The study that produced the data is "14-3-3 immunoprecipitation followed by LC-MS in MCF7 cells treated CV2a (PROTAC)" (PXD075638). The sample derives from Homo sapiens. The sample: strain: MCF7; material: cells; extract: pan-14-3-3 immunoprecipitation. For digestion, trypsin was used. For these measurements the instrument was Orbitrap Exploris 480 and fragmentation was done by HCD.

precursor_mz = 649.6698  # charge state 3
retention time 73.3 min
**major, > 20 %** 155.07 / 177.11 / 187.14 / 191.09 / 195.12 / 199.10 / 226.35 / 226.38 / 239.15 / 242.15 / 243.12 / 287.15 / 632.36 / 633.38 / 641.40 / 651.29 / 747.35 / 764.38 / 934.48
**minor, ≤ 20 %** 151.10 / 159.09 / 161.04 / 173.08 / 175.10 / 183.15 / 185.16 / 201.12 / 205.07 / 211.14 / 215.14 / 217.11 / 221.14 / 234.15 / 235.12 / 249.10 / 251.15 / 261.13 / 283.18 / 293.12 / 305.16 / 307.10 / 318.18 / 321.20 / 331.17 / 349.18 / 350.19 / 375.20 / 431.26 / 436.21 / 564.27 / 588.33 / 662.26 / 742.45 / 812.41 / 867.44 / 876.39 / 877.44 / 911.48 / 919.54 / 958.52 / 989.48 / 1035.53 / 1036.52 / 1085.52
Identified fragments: a_2 (187.14), b_2 (215.14), y_3 (318.18), y_6++ (321.20), y_4 (431.26), y_6 (641.40), y_7 (742.45), b_7 (876.39), y_9 (958.52), b_8 (989.48)
Top candidate: TLDFHFDISETPIIGNK
Reliability: 90%
Modified residues: none; Molecular formula: C89H135N21O28; Precursor mass error: +4.6 ppm; Protein's organism: Homo sapiens; Measured neutral mass: 1945.988 Da; Stretches of unproven order: T1-L2, D3-D7, S9-E10, P12-I13, G15-K17
Apparently also in the isolation window: LQVELDNVTGLLSQSDSK/3 at m/z 649.34, with y_2 (234.15), b_2 (242.15), y_4 (436.21), y_5 (564.27), y_6 (651.29), y_7 (764.38), b_7 (812.41), b_8 (911.48), y_9 (934.48), y_10 (1035.53)